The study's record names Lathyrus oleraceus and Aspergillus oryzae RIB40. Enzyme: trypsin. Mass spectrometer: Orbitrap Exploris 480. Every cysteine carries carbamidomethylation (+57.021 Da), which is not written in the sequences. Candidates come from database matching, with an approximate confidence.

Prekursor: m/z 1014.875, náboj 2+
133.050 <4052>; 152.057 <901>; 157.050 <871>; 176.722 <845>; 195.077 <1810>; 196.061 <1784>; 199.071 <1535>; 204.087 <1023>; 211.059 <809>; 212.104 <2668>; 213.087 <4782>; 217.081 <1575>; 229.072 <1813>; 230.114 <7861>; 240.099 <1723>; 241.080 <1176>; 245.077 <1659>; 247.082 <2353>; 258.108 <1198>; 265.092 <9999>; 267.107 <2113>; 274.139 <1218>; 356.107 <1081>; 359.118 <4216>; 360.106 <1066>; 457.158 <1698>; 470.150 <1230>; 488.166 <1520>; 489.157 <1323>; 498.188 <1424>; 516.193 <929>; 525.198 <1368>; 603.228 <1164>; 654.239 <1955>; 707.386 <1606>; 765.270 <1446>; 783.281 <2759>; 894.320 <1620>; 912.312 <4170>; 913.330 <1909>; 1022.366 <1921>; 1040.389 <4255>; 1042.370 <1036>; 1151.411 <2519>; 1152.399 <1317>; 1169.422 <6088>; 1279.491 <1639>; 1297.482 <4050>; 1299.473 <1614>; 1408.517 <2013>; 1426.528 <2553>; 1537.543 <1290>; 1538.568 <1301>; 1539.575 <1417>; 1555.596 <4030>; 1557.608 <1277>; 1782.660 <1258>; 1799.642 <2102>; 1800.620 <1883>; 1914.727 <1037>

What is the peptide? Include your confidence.
EHEEEEEQEQEEDENP
Posterior probability: 0.99
Next best: n/a

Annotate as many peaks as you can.
212.10  y2-H2O
213.09  y2-NH3
217.08  ED-CO internal
230.11  y2
240.10  EQ-H2O internal
245.08  ED internal
258.11  EQ internal
267.11  b2
359.12  DEN internal
457.16  y4-NH3
488.17  EDEN internal
516.19  EEEQ internal
525.20  b4
603.23  y5
654.24  b5
765.27  b6-H2O
783.28  b6
894.32  b7-H2O
912.31  b7
1022.37  b8-H2O
1040.39  b8
1151.41  b9-H2O
1152.40  b9-NH3
1169.42  b9
1279.49  b10-H2O
1297.48  b10
1408.52  b11-H2O
1426.53  b11
1537.54  b12-H2O
1799.64  b14

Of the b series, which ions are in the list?
b2, b4, b5, b6, b7, b8, b9, b10, b11 and b14.